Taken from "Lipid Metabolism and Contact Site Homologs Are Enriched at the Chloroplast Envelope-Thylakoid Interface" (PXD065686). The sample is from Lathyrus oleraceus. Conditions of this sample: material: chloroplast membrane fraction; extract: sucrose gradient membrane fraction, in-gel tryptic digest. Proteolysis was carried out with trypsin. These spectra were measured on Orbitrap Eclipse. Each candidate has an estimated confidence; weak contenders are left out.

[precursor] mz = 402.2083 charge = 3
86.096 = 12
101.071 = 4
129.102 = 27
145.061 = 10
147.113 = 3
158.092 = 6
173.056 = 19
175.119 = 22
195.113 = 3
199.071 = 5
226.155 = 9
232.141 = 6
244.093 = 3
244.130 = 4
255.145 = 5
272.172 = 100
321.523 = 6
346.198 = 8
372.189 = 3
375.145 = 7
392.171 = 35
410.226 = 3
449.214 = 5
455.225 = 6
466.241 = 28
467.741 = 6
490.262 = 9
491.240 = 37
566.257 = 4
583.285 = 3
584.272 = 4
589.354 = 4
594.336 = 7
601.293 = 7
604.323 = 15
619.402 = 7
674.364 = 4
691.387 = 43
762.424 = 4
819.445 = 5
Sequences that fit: {"KDQTQIVC(cam)GR": "firm, 99%"}
Mods: carbamidomethylation on C8 | Elemental formula: C48H85N17O17S | Mass error: +0.1 ppm | Share of listed intensity explained: 34% | Backbone bonds with an ion: 7 of 9 | Stretches of unproven order: K1-D2, T4-Q5
Fragment ions: y(4)+ 491.240; y(3)+ 392.171; y(1)+ 175.119; y(5)+ 604.323; immonium L/I 86.096; b(5)+ 601.293; y(3)-NH3+ 375.145; b(4)-H2O+ 455.225; y(2)+ 232.141; y(1)-NH3+ 158.092; b(2)+ 244.130; b(5)-NH3+ 584.272; immonium Q 101.071; b(3)+ 372.189; b(5)-H2O+ 583.285